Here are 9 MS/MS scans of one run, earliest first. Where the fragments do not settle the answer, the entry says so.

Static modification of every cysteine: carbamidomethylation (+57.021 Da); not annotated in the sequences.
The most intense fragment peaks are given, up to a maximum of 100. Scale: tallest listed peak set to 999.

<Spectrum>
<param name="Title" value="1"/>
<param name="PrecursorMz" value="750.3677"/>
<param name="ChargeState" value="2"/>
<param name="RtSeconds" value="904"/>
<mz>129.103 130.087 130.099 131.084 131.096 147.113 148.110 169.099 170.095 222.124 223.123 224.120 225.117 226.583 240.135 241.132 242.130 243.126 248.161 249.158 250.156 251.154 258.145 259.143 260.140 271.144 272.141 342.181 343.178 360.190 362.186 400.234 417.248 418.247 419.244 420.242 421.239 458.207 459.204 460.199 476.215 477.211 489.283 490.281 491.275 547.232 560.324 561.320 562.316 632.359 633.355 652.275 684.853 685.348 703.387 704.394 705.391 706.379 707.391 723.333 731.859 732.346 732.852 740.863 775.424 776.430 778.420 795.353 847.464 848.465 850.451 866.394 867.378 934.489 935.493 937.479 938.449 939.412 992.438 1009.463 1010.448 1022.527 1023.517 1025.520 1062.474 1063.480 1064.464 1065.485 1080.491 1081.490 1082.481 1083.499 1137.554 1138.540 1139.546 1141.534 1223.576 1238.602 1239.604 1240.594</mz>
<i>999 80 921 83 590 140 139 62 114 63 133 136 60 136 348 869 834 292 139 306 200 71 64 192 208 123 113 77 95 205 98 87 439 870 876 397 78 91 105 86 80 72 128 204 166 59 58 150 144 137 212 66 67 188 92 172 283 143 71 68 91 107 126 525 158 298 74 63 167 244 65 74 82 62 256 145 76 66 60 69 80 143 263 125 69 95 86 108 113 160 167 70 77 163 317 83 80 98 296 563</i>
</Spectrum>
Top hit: DSSVSYASAAAKLET
Chance of being right: 0.25
Close rivals: another sequence or form - 0.75
Fragment ions:
y3: 362.19
y4: 490.28
y5: 561.32
y6: 632.36
y7: 703.39
b10: 939.41
b11-H2O: 992.44
b11: 1010.45
b12: 1138.54

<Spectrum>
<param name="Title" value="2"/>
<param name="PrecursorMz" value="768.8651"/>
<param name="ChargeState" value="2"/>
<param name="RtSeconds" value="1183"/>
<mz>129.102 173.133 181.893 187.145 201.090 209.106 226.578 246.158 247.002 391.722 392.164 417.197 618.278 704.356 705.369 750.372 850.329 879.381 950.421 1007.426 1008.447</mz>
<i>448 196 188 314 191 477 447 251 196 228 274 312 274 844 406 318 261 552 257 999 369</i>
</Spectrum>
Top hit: unidentified

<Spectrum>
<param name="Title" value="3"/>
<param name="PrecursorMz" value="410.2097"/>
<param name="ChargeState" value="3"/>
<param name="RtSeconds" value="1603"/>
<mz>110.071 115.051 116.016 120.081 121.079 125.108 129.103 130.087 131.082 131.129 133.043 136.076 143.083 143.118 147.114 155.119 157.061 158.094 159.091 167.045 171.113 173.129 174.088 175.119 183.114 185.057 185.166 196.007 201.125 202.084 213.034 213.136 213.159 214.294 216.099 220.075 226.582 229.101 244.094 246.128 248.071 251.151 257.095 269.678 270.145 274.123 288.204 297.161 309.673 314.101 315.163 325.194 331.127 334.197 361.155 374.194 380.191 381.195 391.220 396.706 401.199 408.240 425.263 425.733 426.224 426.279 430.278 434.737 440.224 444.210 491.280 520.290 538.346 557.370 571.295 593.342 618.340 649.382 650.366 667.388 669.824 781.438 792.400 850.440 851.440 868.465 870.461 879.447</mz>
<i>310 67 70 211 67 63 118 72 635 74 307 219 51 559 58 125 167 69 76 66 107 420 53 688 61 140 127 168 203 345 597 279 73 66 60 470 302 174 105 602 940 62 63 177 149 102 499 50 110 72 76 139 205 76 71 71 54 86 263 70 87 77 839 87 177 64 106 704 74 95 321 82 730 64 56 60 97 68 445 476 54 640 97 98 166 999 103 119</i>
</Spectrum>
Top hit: not identified

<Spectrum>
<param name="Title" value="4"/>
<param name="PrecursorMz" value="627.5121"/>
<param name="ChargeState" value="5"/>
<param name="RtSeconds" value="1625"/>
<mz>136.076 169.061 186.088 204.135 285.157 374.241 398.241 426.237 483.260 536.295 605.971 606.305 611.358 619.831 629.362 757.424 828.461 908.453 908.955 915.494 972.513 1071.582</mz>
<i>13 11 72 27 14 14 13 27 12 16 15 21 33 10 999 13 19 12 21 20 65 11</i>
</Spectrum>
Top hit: unknown

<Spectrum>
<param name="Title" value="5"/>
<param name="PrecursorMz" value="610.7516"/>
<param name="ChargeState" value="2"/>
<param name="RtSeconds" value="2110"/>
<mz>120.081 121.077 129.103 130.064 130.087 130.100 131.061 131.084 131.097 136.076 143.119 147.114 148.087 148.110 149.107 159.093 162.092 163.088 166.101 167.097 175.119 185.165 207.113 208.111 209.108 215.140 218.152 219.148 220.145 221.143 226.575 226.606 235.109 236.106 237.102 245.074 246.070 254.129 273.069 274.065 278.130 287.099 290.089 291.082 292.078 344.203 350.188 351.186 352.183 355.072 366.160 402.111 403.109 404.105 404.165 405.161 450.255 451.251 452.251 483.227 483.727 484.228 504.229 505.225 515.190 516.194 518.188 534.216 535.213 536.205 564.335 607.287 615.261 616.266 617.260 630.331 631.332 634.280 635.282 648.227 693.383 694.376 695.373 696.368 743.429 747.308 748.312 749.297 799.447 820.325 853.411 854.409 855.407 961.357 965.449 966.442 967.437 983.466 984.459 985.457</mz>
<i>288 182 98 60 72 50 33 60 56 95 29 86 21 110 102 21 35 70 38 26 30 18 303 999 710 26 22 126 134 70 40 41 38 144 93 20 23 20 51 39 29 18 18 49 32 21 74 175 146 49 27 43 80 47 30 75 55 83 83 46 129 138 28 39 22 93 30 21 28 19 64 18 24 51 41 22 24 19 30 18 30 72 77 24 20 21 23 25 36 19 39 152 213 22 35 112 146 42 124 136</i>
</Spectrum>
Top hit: unidentified

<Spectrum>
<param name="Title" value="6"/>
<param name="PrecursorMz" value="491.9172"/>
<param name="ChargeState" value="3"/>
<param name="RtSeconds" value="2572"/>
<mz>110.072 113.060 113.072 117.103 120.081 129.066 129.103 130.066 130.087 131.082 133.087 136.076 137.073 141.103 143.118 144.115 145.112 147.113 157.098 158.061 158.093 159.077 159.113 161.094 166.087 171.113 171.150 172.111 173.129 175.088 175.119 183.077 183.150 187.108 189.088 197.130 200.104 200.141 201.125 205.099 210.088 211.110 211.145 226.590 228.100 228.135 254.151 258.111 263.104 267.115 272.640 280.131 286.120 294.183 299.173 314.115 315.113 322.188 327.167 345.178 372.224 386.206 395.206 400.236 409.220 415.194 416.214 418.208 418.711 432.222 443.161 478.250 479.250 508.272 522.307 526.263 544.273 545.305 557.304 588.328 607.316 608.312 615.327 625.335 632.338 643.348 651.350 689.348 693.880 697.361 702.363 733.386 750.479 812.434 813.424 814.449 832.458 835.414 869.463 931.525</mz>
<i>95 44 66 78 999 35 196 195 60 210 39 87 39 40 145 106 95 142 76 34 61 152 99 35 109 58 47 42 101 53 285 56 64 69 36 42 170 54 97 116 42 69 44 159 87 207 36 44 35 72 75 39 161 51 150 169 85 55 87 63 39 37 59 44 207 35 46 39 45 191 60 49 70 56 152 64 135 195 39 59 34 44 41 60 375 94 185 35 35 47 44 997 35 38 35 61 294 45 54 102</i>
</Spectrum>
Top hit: no peptide assigned

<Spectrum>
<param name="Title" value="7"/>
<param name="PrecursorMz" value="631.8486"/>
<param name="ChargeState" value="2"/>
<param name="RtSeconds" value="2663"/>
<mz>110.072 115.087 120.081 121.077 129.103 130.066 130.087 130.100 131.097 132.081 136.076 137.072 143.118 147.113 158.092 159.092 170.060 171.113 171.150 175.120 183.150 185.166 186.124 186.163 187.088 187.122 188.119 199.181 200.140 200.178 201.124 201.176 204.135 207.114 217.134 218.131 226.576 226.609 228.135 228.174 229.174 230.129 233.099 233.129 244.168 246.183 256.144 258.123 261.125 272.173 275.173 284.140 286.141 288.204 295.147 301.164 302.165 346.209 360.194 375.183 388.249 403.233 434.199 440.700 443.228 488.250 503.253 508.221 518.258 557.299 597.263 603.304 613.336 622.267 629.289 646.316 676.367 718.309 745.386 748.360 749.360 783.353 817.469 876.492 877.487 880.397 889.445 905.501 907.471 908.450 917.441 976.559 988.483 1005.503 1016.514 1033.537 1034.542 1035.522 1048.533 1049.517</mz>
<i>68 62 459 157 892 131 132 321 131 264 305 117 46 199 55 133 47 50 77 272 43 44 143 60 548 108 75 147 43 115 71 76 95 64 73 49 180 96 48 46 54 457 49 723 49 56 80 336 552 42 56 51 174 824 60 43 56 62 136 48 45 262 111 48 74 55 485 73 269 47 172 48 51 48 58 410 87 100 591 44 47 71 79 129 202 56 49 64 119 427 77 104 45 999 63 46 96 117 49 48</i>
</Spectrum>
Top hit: no peptide assigned

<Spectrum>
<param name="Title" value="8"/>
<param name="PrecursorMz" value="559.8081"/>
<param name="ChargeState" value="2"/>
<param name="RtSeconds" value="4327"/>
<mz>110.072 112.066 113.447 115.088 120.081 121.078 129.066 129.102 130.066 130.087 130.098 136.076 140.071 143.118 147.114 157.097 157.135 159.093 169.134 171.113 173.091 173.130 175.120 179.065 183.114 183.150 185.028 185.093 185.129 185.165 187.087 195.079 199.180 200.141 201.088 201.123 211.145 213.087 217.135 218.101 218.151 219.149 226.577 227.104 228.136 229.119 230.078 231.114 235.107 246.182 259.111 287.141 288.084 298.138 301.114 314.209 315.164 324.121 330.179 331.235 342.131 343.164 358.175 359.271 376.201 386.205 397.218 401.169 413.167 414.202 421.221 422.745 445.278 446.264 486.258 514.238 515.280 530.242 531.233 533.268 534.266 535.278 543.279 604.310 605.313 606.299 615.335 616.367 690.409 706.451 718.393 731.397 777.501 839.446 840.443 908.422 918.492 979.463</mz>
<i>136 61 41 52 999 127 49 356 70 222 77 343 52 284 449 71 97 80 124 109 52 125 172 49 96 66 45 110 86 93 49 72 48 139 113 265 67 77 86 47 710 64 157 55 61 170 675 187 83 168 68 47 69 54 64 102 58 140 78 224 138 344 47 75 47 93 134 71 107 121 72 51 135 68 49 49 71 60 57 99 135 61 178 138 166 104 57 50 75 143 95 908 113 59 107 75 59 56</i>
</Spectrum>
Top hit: (pyro)-QTEAFSLLVK
Chance of being right: 0.70
Close rivals: another sequence or form - 0.30
Fragment ions:
immonium F: 120.08
y1-H2O: 129.10
y1-NH3: 130.09
y1: 147.11
a2: 185.09
b2-H2O: 195.08
b2: 213.09
y2: 246.18
int SLL: 314.21
b3-H2O: 324.12
b3: 342.13
y3: 359.27
b4: 413.17
y6: 706.45
y7: 777.50

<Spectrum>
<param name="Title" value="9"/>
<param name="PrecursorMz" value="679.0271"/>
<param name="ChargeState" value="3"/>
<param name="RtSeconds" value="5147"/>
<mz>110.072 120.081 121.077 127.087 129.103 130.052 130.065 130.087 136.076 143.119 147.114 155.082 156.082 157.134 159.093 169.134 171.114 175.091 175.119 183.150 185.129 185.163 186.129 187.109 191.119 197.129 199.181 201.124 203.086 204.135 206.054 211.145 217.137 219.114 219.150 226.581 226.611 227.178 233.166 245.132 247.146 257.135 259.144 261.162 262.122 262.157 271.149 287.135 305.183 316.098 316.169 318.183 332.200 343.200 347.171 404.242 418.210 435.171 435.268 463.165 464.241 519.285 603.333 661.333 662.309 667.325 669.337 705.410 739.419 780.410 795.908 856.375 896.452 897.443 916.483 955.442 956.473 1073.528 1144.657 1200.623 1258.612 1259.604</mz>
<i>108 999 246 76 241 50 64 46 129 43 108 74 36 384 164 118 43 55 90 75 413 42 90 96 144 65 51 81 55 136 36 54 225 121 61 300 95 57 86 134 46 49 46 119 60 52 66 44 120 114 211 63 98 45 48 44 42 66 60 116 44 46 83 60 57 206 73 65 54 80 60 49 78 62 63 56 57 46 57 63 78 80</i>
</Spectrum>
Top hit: unassigned

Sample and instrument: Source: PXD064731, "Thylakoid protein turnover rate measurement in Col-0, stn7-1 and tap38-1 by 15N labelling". Derived from Arabidopsis thaliana. Enzymatic digestion was performed using trypsin. The fragmentation method was HCD, and the measurements were made on Orbitrap Exploris 240.